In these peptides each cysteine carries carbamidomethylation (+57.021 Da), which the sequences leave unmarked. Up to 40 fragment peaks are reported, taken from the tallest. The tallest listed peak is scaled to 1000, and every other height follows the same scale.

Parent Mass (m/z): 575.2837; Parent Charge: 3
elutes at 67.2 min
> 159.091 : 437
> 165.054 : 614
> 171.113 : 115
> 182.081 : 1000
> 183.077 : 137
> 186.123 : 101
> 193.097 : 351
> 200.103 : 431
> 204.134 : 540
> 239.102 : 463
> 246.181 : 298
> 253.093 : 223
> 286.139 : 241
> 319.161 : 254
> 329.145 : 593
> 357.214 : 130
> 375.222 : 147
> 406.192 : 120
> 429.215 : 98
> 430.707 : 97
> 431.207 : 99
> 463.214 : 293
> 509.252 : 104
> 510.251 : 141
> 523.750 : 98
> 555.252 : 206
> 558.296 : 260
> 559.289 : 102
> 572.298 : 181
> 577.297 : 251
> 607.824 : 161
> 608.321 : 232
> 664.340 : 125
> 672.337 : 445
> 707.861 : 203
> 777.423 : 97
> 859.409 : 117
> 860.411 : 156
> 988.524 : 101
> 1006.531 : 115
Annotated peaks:
y1 +Y 182.08
y2 +G 239.10
b2 +LG 171.11
b3 +D 286.14
b7 664.34
b8 +I 777.42
b10 +QT 1006.53
b11²⁺ +H 572.30
b13²⁺ +AE 672.34
b14²⁺ +A 707.86
b10-H2O 988.52
internal-AAG 200.10
internal-EAAG 329.15
Candidates, best first:
  LGDIGHAIQTHAEAAGY (very high, 99%)
Modifications: none
Molecular formula: C75H114N22O25
Calculated mass: 1722.8325 Da
Precursor error: -1.9 ppm
Matched intensity: 42%
Bonds covered: 10 of 16
Species: Cupriavidus metallidurans
Specificity: one end was not made by the enzyme

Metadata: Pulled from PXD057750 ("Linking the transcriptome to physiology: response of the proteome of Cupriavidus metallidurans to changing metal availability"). Sample source (organism): Cupriavidus metallidurans CH34. Sample details: medium: Tris-buffered mineral salt medium with sodium gluconate. Digestion enzyme: trypsin. MS/MS on Orbitrap Exploris 480, fragmentation by HCD.